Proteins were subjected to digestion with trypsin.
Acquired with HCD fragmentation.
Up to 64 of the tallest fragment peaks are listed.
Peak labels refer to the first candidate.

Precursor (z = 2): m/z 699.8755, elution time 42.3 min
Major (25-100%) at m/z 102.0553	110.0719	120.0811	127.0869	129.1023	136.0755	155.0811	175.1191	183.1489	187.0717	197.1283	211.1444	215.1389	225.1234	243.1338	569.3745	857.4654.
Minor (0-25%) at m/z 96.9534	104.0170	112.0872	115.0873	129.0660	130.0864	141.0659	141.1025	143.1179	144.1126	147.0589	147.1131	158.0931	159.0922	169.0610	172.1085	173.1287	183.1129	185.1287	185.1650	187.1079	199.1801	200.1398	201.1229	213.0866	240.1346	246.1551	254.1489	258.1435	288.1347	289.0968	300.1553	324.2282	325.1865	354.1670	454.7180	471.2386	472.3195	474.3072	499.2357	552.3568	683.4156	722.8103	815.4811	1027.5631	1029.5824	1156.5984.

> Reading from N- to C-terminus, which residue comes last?
Arginine (R).

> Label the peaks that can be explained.
y1 +R (175.1191) | y2 +A (246.1551) | y4 +II (472.3195) | y5 +P (569.3745) | y6 +N (683.4156) | y7 +C[Propionamide] (857.4654) | y9 +GI (1027.5631) | y10 +E (1156.5984) | b2 +EL (243.1338) | y1-NH3 (158.0931) | y5-NH3 (552.3568) | b2-H2O (225.1234) | b3-H2O (354.1670) | a1 (102.0553) | a2 (215.1389) | int(LEG) (300.1553) | int(PII) (324.2282) | int(NPI) (325.1865) | imm(R-NH3) (112.0872)

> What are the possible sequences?
ELEGIC[Propionamide]NPIIAR
Match confidence: 0.90

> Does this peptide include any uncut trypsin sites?
No, none.